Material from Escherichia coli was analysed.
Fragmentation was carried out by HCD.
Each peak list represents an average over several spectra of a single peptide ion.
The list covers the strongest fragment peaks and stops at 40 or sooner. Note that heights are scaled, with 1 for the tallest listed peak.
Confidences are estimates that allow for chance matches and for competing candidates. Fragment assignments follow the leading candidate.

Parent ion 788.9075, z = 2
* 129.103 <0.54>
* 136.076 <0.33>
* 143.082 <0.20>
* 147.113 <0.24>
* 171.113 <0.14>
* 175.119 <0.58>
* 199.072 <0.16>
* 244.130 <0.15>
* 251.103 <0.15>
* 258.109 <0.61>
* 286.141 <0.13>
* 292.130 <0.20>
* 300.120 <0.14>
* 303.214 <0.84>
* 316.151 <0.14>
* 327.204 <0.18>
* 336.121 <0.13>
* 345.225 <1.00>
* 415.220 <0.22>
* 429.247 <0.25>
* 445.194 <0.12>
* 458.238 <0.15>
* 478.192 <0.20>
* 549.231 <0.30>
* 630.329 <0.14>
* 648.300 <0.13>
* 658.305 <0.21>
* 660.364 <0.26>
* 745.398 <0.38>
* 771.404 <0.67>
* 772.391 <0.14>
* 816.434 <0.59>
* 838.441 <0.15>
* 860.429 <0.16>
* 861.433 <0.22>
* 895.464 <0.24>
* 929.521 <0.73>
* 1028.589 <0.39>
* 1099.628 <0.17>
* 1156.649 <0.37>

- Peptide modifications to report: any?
  No modification to report.

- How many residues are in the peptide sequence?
  The peptide has 15 residues.

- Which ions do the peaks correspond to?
  m/z 136.08: imm(Y)
m/z 143.08: b2
m/z 171.11: AV internal
m/z 175.12: y1
m/z 244.13: DK internal
m/z 258.11: b3
m/z 292.13: YGA internal
m/z 303.21: y2
m/z 336.12: DYG internal
m/z 478.19: b5
m/z 549.23: b6
m/z 648.30: b7
m/z 660.36: y12^2+
m/z 745.40: y6
m/z 816.43: y7
m/z 929.52: y8
m/z 1028.59: y9
m/z 1099.63: y10
m/z 1156.65: y11

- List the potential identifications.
    AADYGAVLANNVDKR (0.99)